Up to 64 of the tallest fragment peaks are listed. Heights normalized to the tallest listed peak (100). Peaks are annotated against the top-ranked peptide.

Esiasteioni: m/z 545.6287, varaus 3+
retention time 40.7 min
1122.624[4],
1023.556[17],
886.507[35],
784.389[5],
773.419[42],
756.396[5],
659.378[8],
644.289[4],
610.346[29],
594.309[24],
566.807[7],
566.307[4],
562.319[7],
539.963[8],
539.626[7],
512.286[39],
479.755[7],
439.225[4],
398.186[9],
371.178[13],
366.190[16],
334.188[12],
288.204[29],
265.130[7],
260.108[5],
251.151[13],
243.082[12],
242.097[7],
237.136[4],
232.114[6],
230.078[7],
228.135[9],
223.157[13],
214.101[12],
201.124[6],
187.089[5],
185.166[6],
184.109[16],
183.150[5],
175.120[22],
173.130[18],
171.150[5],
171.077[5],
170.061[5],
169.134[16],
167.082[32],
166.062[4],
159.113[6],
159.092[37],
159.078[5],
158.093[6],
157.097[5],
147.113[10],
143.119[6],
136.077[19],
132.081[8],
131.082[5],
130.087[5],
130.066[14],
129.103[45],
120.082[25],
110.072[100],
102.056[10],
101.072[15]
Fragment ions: 101.072 a1, 102.056 E immonium, 110.072 H immonium, 129.103 internal GV-CO, 157.097 internal GV, 158.093 y1-NH3, 175.120 y1, 223.157 internal HI-CO, 228.135 internal IN, 232.114 a2, 237.136 internal VH, 242.097 b2-H2O, 243.082 b2-NH3, 251.151 internal HI, 260.108 b2, 288.204 y2, 334.188 internal PVH, 366.190 b7-H2O++, 398.186 b4-H2O, 479.755 b9-H2O++, 512.286 y8++, 539.626 precursor-H2O+++, 539.963 precursor-NH3+++, 594.309 b6-H2O, 610.346 y10++, 659.378 y5, 756.396 y6-NH3, 773.419 y6, 886.507 y7, 1023.556 y8, 1122.624 y9
Candidates, best first:
* QMGVPVHINIEEIR: 0.99
Mods: none | Precursor mass error: +2.0 ppm | Intensity explained: 63% | Cleavages seen: 9 of 13 | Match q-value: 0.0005 | Neutral mass: 1633.864 Da

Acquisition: The proteins were cleaved with trypsin. These are HCD spectra acquired on Q Exactive HF.